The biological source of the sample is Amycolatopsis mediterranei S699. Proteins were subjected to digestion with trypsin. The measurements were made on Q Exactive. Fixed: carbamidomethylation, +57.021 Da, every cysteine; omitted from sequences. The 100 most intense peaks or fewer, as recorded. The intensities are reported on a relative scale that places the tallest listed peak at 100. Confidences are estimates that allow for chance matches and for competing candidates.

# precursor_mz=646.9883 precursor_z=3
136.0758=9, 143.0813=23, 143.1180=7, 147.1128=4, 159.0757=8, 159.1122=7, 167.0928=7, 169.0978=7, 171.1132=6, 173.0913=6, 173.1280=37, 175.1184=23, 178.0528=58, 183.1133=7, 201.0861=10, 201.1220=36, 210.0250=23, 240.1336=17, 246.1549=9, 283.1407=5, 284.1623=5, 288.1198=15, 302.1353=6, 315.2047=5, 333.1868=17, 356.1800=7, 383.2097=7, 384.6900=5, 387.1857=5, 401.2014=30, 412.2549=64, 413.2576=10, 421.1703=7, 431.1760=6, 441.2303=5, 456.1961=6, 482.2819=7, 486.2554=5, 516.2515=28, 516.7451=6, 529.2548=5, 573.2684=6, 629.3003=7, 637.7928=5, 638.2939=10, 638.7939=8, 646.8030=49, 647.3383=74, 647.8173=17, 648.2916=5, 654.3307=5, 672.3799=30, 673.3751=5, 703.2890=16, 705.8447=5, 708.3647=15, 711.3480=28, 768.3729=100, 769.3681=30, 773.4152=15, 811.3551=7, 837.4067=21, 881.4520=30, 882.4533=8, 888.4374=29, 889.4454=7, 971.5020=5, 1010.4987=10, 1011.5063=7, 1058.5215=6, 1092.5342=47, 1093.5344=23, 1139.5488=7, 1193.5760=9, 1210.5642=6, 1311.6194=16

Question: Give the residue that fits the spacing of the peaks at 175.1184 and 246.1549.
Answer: The spacing comes out at 71.0365. That corresponds to alanine (A), residue mass 71.0371.

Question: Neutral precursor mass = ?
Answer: The expression (m/z − 1.00728) × 3 evaluates to 1937.943 Da.

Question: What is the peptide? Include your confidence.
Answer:
#1 AATGEVVTAEELGGGDVHAR, 0.99

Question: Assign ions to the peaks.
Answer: b2 143.0813 | y1 175.1184 | y2 246.1549 | b4-18 283.1407 | int(TGE) 288.1198 | int(TAE) 302.1353 | y7^2+ 356.1800 | y3 383.2097 | y8^2+ 384.6900 | int(TGEV) 387.1857 | int(VTAE) 401.2014 | int(TAEE) 431.1760 | y9^2+ 441.2303 | y4 482.2819 | b6 529.2548 | y6 654.3307 | y14^2+ 705.8447 | y7 711.3480 | y8 768.3729 | y9 881.4520 | y9 isotope 882.4533 | y10 1010.4987 | y10 isotope 1011.5063 | y11 1139.5488 | y12 1210.5642 | y13 1311.6194

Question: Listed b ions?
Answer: b2 and b6.

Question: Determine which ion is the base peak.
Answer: The annotation at m/z 768.3729 is y8, which stands for the last 8 residues (GGGDVHAR), charge 1+.